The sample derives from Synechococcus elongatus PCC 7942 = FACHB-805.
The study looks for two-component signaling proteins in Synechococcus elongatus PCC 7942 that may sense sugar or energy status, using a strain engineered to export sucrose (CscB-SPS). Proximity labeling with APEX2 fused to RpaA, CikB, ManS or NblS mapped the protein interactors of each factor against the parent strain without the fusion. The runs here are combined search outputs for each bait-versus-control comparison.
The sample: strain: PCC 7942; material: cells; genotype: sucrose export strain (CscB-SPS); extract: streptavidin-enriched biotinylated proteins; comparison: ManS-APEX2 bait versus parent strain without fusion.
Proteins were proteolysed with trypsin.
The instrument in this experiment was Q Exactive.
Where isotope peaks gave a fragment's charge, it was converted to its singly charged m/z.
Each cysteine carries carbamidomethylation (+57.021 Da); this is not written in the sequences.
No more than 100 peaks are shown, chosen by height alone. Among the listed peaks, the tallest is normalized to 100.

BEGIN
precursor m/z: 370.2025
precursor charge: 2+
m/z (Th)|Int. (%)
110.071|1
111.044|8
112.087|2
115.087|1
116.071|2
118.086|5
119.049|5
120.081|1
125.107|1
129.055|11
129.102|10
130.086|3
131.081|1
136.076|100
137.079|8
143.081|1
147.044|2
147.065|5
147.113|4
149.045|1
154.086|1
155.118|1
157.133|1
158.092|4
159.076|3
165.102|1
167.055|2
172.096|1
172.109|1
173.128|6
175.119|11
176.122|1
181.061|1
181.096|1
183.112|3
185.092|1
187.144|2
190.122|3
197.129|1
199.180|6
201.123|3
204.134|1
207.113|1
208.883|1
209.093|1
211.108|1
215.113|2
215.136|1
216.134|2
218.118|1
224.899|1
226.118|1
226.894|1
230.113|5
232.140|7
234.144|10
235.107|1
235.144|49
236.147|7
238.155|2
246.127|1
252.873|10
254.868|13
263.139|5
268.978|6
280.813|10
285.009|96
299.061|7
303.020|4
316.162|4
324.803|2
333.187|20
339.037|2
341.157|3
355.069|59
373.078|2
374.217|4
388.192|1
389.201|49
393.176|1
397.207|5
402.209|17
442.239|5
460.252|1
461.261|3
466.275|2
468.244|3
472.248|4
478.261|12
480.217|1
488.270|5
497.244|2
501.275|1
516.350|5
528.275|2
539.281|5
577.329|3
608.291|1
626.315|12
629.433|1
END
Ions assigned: y1 at 147.113, y2 at 234.144, y3 at 397.207, y4 at 468.244, y5 at 539.281, y6 at 626.315, b2 at 201.123, y1-H2O at 129.102, y1-NH3 at 130.086, y2-H2O at 216.134, b2-H2O at 183.112, a2 at 173.128, int SAA at 230.113, int SAAY at 393.176, imm Y at 136.076, imm Y+i at 137.079
Assignment: LSAAYSK
Match confidence: 99%
Modifications: none; Error: -1.0 ppm; Share of listed intensity explained: 25%; Cleavages seen: 6 of 6; Source protein: Small ribosomal subunit protein bS20 (rpsT, Q31N19); Position in protein: 58-64; Protein's organism: Synechococcus elongatus; Neutral mass: 738.390 Da